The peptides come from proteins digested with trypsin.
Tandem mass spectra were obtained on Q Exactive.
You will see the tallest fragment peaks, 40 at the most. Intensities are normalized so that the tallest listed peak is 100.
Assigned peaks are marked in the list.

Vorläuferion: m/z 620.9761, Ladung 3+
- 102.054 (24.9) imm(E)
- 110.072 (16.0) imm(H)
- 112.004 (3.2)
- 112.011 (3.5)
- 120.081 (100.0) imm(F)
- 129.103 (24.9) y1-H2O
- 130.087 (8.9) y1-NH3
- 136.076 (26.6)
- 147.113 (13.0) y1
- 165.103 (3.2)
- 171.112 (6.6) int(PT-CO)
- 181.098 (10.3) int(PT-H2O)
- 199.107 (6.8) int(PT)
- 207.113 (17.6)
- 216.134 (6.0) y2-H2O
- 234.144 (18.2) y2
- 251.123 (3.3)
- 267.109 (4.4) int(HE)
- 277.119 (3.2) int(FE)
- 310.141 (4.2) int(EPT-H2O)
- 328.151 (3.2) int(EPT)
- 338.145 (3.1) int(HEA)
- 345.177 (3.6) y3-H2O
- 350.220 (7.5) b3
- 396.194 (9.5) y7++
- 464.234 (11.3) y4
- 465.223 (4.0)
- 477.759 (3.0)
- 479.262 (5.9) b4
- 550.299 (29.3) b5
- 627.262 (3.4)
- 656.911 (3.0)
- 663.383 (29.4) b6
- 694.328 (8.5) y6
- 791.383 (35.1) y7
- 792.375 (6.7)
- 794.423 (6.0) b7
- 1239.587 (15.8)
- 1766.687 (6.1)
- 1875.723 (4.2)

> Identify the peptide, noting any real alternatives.
IVHEALMFEPTETESK - 99%